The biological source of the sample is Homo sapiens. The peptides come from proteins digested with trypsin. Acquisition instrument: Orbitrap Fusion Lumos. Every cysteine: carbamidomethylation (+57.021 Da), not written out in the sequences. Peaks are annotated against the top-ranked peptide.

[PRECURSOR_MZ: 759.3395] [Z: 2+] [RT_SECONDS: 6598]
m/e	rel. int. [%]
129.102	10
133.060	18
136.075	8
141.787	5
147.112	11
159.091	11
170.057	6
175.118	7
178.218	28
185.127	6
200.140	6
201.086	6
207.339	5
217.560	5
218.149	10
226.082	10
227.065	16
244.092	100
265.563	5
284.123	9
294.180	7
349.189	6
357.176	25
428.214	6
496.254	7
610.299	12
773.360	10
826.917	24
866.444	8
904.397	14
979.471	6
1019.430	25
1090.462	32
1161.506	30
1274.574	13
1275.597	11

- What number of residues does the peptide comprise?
  Its length is 13 residues.

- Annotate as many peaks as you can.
  y(1) (147.112); y(2) (218.149); y(3) (349.189); y(4) (496.254); y(5) (610.299); y(6) (773.360); y(7) (904.397); y(8) (1019.430); y(9) (1090.462); y(10) (1161.506); y(11) (1274.574); b(2) (244.092); b(3) (357.176); b(4) (428.214); y(1)-H2O (129.102); y(2)-H2O (200.140); b(2)-H2O (226.082); b(2)-NH3 (227.065); int LA (185.127); Imm-Y (136.075)

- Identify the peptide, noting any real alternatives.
  DQLAADMYNFMAK (very high, 99%)

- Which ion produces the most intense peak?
  m/z 244.092 represents b(2), namely the first 2 residues (DQ), charge 1+.

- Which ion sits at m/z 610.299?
  The peak at m/z 610.299 comes from y(5), that is, the last 5 residues (NFMAK), charge 1+.

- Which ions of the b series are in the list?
  b2, b3 and b4.

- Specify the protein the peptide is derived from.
  Rho GTPase-activating protein 17 (ARHGAP17, Q68EM7), residues 192 to 204.